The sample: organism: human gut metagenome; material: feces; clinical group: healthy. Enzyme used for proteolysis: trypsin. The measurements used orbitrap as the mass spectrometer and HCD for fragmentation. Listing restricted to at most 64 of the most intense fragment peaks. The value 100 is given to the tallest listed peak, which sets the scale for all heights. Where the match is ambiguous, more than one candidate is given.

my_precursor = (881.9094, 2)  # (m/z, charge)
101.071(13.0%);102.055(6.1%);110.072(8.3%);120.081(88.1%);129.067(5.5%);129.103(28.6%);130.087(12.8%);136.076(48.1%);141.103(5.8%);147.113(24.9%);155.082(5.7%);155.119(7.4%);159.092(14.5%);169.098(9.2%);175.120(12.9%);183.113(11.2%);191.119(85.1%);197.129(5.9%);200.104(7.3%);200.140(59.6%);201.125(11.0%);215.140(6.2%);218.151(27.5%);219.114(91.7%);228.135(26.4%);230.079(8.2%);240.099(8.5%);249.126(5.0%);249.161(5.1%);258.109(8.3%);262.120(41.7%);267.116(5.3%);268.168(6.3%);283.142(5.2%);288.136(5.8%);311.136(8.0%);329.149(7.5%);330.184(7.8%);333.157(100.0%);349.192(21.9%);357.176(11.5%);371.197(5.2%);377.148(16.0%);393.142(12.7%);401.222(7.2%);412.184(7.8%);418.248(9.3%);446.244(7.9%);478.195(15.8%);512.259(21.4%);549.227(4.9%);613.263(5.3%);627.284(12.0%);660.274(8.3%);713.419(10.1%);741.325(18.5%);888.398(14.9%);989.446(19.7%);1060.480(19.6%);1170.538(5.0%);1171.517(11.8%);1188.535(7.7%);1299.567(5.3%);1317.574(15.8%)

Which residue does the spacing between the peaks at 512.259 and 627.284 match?
The interval measures 115.025 and matches aspartate (D), residue mass 115.027.

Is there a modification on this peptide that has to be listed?
None.

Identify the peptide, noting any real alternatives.
AFNIEQATFNDYMAK - 0.99

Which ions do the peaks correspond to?
101.071 [imm Q] | 102.055 [imm E] | 120.081 [imm F] | 129.103 [y1-H2O+] | 130.087 [y1-NH3+] | 136.076 [imm Y] | 147.113 [y1+] | 191.119 [a2+] | 200.104 [QA internal] | 200.140 [y2-H2O+] | 201.125 [y2-NH3+] | 218.151 [y2+] | 219.114 [b2+] | 228.135 [NI internal] | 230.079 [ND internal] | 240.099 [EQ-H2O internal] | 249.126 [TF internal] | 258.109 [EQ internal] | 262.120 [FN internal] | 311.136 [EQA-H2O internal] | 329.149 [EQA internal] | 333.157 [b3+] | 349.192 [y3+] | 357.176 [NIE internal] | 371.197 [IEQ internal] | 377.148 [FND internal] | 393.142 [NDY internal] | 418.248 [a4+] | 446.244 [b4+] | 478.195 [TFND internal] | 512.259 [y4+] | 627.284 [y5+] | 741.325 [y6+] | 888.398 [y7+] | 989.446 [y8+] | 1060.480 [y9+] | 1170.538 [y10-H2O+] | 1171.517 [y10-NH3+] | 1188.535 [y10+] | 1299.567 [y11-H2O+] | 1317.574 [y11+]

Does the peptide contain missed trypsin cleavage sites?
None.

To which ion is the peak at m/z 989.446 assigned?
Ion y8+ is the peak at m/z 989.446: the last 8 residues (TFNDYMAK), charge 1+.